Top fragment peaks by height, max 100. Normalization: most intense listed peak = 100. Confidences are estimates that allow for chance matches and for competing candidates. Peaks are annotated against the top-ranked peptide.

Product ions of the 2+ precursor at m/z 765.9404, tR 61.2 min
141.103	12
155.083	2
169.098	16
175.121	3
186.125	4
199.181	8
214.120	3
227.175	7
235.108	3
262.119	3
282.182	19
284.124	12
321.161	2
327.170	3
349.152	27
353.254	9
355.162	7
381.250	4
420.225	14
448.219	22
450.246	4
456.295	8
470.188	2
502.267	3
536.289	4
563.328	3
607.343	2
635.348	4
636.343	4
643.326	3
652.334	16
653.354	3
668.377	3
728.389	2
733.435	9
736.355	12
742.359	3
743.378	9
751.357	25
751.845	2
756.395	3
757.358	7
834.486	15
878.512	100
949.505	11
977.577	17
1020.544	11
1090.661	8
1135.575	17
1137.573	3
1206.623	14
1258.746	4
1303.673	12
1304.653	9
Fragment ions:
  878.512 y8
  282.182 internal PAL
  977.577 y9
  284.124 internal PDA
  456.295 y4
  1090.661 y10
  1258.746 y12
  636.343 b7-NH3
  381.250 internal PALV
  536.289 b6-H2O
  635.348 b7-H2O
  175.121 y1
  653.354 b7
  668.377 y6
  607.343 internal PLPDAL
Peptide call: GNTPALVPLPDALPR
Match probability: 0.99
Monoisotopic mass: 1529.8566 Da
Error: +6.3 ppm
Share of listed intensity explained: 36%
Cleavages seen: 7 of 14
From protein: Uncharacterized protein (BruAb1_0686, Q57E73)
Protein's organism: Brucella abortus
Neutral mass: 1529.866 Da
Order not shown by the fragments: G1-T3, P4-A5, P8-L9, P10-D11, A12-P14
Likely co-fragmented peptide: LLPADADTGILFQR, 2+, precursor 765.42. Ions: b2 227.175, y3 450.246, y4 563.328, y6 733.435, y7 834.486, y8 949.505, y9 1020.544, y10 1135.575, y12 1303.673

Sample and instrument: Sample from Brucella abortus. The sample: strain: 104-M; material: cells. Digestion enzyme: trypsin. The measurements were made on Q Exactive.